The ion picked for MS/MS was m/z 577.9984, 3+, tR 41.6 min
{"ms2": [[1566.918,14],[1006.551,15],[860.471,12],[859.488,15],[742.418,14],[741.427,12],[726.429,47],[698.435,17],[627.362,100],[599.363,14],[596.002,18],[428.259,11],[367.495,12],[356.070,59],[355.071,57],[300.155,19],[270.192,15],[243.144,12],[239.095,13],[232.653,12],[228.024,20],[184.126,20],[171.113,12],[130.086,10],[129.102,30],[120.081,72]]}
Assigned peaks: 859.488 is y7+ | 1006.551 is y8+ +F | 270.192 is b2+ +RL | 184.126 is b3++ +P | 232.653 is b4++ +P | 627.362 is b5+ +Y | 726.429 is b6+ +V | 129.102 is y1-H2O+ | 130.086 is y1-NH3+ | 599.363 is a5+ | 698.435 is a6+ | 243.144 is int NK | 120.081 is Imm-F
Sequence: RLPPYVFEEVNKIK
Estimated confidence: fairly confident, 90%
Could also be: n/a
Modifications: none
Formula: C82H130N20O21
Mass error: +0.8 ppm
Intensity explained: 58%
Bond coverage: 6 of 13
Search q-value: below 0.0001
Protein's organism: Caulobacter vibrioides
Neutral mass: 1730.973 Da

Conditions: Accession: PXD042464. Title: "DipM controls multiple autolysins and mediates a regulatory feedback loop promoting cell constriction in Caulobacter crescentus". The sample comes from Caulobacter vibrioides. Sample conditions: strain: NA1000 derivative; material: cells; extract: anti-FLAG co-immunoprecipitation after formaldehyde crosslinking. Proteins were proteolysed with trypsin. For these measurements the instrument was Q Exactive Plus and fragmentation was done by HCD.